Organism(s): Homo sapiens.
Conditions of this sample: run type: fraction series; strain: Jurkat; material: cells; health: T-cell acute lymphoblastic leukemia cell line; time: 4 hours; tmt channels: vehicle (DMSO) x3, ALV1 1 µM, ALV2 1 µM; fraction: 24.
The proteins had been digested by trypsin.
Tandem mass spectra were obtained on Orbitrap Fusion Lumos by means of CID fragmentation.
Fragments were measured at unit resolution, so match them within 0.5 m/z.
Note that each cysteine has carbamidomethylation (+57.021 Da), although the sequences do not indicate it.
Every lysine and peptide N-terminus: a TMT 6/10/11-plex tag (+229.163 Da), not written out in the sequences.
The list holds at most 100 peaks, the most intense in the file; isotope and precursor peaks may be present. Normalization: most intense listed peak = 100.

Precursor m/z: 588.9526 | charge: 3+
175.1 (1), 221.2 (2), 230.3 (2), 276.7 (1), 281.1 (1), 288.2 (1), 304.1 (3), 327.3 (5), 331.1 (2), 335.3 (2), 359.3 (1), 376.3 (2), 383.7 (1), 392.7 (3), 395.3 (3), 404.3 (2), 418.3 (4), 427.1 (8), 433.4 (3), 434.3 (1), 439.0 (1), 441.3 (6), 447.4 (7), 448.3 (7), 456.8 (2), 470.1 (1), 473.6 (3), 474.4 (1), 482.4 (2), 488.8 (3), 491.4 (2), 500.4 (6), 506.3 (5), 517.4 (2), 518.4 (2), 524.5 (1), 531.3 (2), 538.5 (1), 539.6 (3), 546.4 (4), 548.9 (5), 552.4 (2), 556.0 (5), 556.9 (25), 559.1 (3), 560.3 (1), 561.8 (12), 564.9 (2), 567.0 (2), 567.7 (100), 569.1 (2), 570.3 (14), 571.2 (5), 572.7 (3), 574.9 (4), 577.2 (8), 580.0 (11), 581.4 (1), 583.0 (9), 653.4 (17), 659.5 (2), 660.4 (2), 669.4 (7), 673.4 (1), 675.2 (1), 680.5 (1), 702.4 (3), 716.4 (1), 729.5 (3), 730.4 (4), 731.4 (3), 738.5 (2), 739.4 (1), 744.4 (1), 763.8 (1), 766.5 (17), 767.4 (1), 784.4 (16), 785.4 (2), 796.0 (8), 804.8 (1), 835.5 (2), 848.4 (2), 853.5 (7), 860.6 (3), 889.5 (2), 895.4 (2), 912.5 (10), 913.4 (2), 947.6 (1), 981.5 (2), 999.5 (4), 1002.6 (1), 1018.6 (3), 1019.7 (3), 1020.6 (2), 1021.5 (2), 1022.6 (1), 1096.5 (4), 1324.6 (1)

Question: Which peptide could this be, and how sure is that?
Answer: EFM(ox)LSQDVEHER (0.99)

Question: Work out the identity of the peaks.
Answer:
304.1  y2
392.7  y6 2+
441.3  y3
500.4  y8 2+
506.3  b2
556.9  y9 2+
570.3  y4
571.2  y4 M+1
583.0  p-H2O 3+
653.4  b3
669.4  y5
766.5  b4
767.4  b4 M+1
784.4  y6
785.4  y6 M+1
796.0  b11 2+
853.5  b5
895.4  y7-NH3
912.5  y7
913.4  y7 M+1
981.5  b6
999.5  y8
1096.5  b7